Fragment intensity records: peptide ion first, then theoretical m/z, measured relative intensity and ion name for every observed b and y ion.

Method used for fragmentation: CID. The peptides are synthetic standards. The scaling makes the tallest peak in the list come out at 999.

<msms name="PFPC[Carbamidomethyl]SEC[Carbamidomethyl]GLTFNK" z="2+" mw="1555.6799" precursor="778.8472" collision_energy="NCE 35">
<peaks>
<Peak mz="1312.566" intensity="190" annotation="y11"/>
<Peak mz="1215.513" intensity="20" annotation="y10"/>
<Peak mz="1149.470" intensity="10" annotation="b10"/>
<Peak mz="1055.483" intensity="40" annotation="y9"/>
<Peak mz="1048.423" intensity="20" annotation="b9"/>
<Peak mz="968.451" intensity="20" annotation="y8"/>
<Peak mz="839.408" intensity="30" annotation="y7"/>
<Peak mz="730.321" intensity="50" annotation="y12++"/>
<Peak mz="718.286" intensity="10" annotation="b6"/>
<Peak mz="679.377" intensity="20" annotation="y6"/>
<Peak mz="656.787" intensity="999" annotation="y11++"/>
<Peak mz="509.272" intensity="30" annotation="y4"/>
<Peak mz="408.224" intensity="10" annotation="y3"/>
<Peak mz="245.128" intensity="10" annotation="b2"/>
</peaks>
</msms>

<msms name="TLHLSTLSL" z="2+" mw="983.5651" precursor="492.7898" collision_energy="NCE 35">
<peaks>
<Peak mz="853.478" intensity="729" annotation="b8"/>
<Peak mz="770.441" intensity="50" annotation="y7"/>
<Peak mz="766.446" intensity="999" annotation="b7"/>
<Peak mz="653.362" intensity="110" annotation="b6"/>
<Peak mz="633.382" intensity="40" annotation="y6"/>
<Peak mz="552.314" intensity="210" annotation="b5"/>
<Peak mz="520.298" intensity="60" annotation="y5"/>
<Peak mz="465.282" intensity="280" annotation="b4"/>
<Peak mz="433.266" intensity="120" annotation="y4"/>
<Peak mz="427.243" intensity="490" annotation="b8++"/>
<Peak mz="383.727" intensity="40" annotation="b7++"/>
<Peak mz="352.198" intensity="70" annotation="b3"/>
<Peak mz="332.218" intensity="60" annotation="y3"/>
<Peak mz="219.134" intensity="789" annotation="y2"/>
<Peak mz="215.139" intensity="30" annotation="b2"/>
</peaks>
</msms>

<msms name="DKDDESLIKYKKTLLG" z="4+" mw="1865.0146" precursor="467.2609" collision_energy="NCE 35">
<peaks>
<Peak mz="876.001" intensity="20" annotation="y15++"/>
<Peak mz="822.508" intensity="50" annotation="y7"/>
<Peak mz="803.342" intensity="30" annotation="b7"/>
<Peak mz="696.927" intensity="30" annotation="y12++"/>
<Peak mz="690.258" intensity="170" annotation="b6"/>
<Peak mz="668.343" intensity="10" annotation="b11++"/>
<Peak mz="659.445" intensity="30" annotation="y6"/>
<Peak mz="632.405" intensity="999" annotation="y11++"/>
<Peak mz="604.296" intensity="100" annotation="b10++"/>
<Peak mz="603.226" intensity="260" annotation="b5"/>
<Peak mz="597.668" intensity="490" annotation="b15+++"/>
<Peak mz="588.889" intensity="919" annotation="y10++"/>
<Peak mz="584.336" intensity="50" annotation="y15+++"/>
<Peak mz="559.973" intensity="150" annotation="b14+++"/>
<Peak mz="541.638" intensity="90" annotation="y14+++"/>
<Peak mz="532.347" intensity="779" annotation="y9++"/>
<Peak mz="531.350" intensity="70" annotation="y5"/>
<Peak mz="522.279" intensity="30" annotation="b13+++"/>
<Peak mz="503.296" intensity="80" annotation="y13+++"/>
<Peak mz="488.596" intensity="30" annotation="b12+++"/>
<Peak mz="475.805" intensity="180" annotation="y8++"/>
<Peak mz="474.183" intensity="210" annotation="b4"/>
<Peak mz="458.717" intensity="410" annotation="b8++"/>
<Peak mz="445.898" intensity="30" annotation="b11+++"/>
<Peak mz="421.939" intensity="999" annotation="y11+++"/>
<Peak mz="411.758" intensity="40" annotation="y7++"/>
<Peak mz="403.255" intensity="20" annotation="y4"/>
<Peak mz="402.175" intensity="20" annotation="b7++"/>
<Peak mz="359.156" intensity="60" annotation="b3"/>
<Peak mz="355.234" intensity="50" annotation="y9+++"/>
<Peak mz="345.632" intensity="90" annotation="b6++"/>
<Peak mz="330.226" intensity="10" annotation="y6++"/>
<Peak mz="302.207" intensity="90" annotation="y3"/>
<Peak mz="244.129" intensity="30" annotation="b2"/>
<Peak mz="189.123" intensity="20" annotation="y2"/>
</peaks>
</msms>

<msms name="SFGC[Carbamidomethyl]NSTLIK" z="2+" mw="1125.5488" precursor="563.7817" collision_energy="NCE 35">
<peaks>
<Peak mz="980.451" intensity="130" annotation="b9"/>
<Peak mz="892.456" intensity="999" annotation="y8"/>
<Peak mz="867.367" intensity="30" annotation="b8"/>
<Peak mz="835.434" intensity="100" annotation="y7"/>
<Peak mz="675.404" intensity="140" annotation="y6"/>
<Peak mz="653.235" intensity="10" annotation="b6"/>
<Peak mz="520.266" intensity="90" annotation="y9++"/>
<Peak mz="474.329" intensity="50" annotation="y4"/>
<Peak mz="452.160" intensity="30" annotation="b4"/>
<Peak mz="446.731" intensity="140" annotation="y8++"/>
<Peak mz="373.281" intensity="40" annotation="y3"/>
<Peak mz="292.129" intensity="40" annotation="b3"/>
<Peak mz="260.197" intensity="50" annotation="y2"/>
<Peak mz="235.108" intensity="180" annotation="b2"/>
</peaks>
</msms>

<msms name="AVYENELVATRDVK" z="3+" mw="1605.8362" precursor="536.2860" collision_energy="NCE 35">
<peaks>
<Peak mz="718.873" intensity="999" annotation="y12++"/>
<Peak mz="681.338" intensity="20" annotation="b12++"/>
<Peak mz="637.341" intensity="30" annotation="y11++"/>
<Peak mz="572.820" intensity="10" annotation="y10++"/>
<Peak mz="246.181" intensity="20" annotation="y2"/>
<Peak mz="171.113" intensity="30" annotation="b2"/>
</peaks>
</msms>

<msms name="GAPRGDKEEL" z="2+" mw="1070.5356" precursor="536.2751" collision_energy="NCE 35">
<peaks>
<Peak mz="943.484" intensity="60" annotation="y8"/>
<Peak mz="811.406" intensity="310" annotation="b8"/>
<Peak mz="682.363" intensity="360" annotation="b7"/>
<Peak mz="554.268" intensity="310" annotation="b6"/>
<Peak mz="518.282" intensity="999" annotation="y4"/>
<Peak mz="472.246" intensity="539" annotation="y8++"/>
<Peak mz="470.728" intensity="689" annotation="b9++"/>
<Peak mz="439.241" intensity="60" annotation="b5"/>
<Peak mz="423.719" intensity="10" annotation="y7++"/>
<Peak mz="406.206" intensity="330" annotation="b8++"/>
<Peak mz="390.187" intensity="50" annotation="y3"/>
<Peak mz="382.220" intensity="30" annotation="b4"/>
<Peak mz="341.685" intensity="50" annotation="b7++"/>
<Peak mz="261.145" intensity="40" annotation="y2"/>
<Peak mz="226.119" intensity="80" annotation="b3"/>
</peaks>
</msms>

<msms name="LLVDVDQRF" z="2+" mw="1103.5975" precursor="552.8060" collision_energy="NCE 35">
<peaks>
<Peak mz="991.521" intensity="30" annotation="y8"/>
<Peak mz="939.526" intensity="40" annotation="b8"/>
<Peak mz="878.437" intensity="999" annotation="y7"/>
<Peak mz="783.425" intensity="30" annotation="b7"/>
<Peak mz="779.368" intensity="699" annotation="y6"/>
<Peak mz="664.341" intensity="230" annotation="y5"/>
<Peak mz="655.366" intensity="110" annotation="b6"/>
<Peak mz="565.273" intensity="400" annotation="y4"/>
<Peak mz="540.339" intensity="190" annotation="b5"/>
<Peak mz="496.264" intensity="50" annotation="y8++"/>
<Peak mz="470.267" intensity="290" annotation="b8++"/>
<Peak mz="450.246" intensity="240" annotation="y3"/>
<Peak mz="441.271" intensity="170" annotation="b4"/>
<Peak mz="439.722" intensity="350" annotation="y7++"/>
<Peak mz="326.244" intensity="150" annotation="b3"/>
<Peak mz="322.187" intensity="80" annotation="y2"/>
<Peak mz="227.175" intensity="460" annotation="b2"/>
</peaks>
</msms>

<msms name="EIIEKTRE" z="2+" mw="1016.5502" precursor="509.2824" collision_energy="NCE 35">
<peaks>
<Peak mz="775.431" intensity="579" annotation="y6"/>
<Peak mz="714.403" intensity="20" annotation="b6"/>
<Peak mz="662.347" intensity="729" annotation="y5"/>
<Peak mz="613.356" intensity="20" annotation="b5"/>
<Peak mz="533.304" intensity="609" annotation="y4"/>
<Peak mz="485.261" intensity="70" annotation="b4"/>
<Peak mz="444.761" intensity="529" annotation="y7++"/>
<Peak mz="435.756" intensity="430" annotation="b7++"/>
<Peak mz="405.209" intensity="440" annotation="y3"/>
<Peak mz="388.219" intensity="999" annotation="y6++"/>
<Peak mz="357.705" intensity="10" annotation="b6++"/>
<Peak mz="356.218" intensity="50" annotation="b3"/>
<Peak mz="331.677" intensity="70" annotation="y5++"/>
<Peak mz="304.162" intensity="100" annotation="y2"/>
<Peak mz="267.156" intensity="30" annotation="y4++"/>
<Peak mz="243.134" intensity="330" annotation="b2"/>
</peaks>
</msms>